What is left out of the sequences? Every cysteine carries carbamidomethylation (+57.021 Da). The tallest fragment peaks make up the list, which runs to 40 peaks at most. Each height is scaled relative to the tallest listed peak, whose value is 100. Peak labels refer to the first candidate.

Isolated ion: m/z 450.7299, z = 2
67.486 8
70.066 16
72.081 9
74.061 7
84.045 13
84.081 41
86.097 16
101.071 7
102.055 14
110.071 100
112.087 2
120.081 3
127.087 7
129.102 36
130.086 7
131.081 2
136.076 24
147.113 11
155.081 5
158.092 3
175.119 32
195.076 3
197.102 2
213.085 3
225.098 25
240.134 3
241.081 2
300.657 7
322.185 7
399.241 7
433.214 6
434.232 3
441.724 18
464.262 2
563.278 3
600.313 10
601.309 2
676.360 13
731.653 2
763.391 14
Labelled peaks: y1 +R at 175.119, y4 +SAT at 434.232, y5 +E at 563.278, y6 +L at 676.360, y7 +S at 763.391, b2 +HS at 225.098, y1-NH3 at 158.092, a2 at 197.102, p-H2O++ at 441.724, Imm-T at 74.061, Imm-E-H2O at 84.045, Imm-L/I at 86.097, Imm-E at 102.055, Imm-H at 110.071, Imm-R-NH3 at 112.087
Ranked matches:
- HSLESATR (99%)
Modifications: none | Chemical formula: C36H61N13O14 | Theoretical neutral mass: 899.4461 Da | Error: -0.9 ppm | Cleavages seen: 5 of 7 | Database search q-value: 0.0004 | Protein: RNA polymerase II-associated protein 1 (RPAP1, Q9BWH6) | Protein's organism: Homo sapiens | Order taken from the database: S5-T7

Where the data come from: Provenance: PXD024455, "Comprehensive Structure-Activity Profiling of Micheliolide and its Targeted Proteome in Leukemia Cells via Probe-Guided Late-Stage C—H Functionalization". Sample from Homo sapiens. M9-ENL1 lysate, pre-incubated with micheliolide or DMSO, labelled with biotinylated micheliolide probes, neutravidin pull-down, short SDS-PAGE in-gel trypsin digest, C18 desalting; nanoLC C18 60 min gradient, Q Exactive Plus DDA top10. Sample details: strain: M9-ENL1; material: cell lysate; extract: neutravidin pull-down with biotinylated micheliolide probe. Peptides were produced with trypsin as the protease. Fragmentation by HCD; spectra measured on Q Exactive Plus.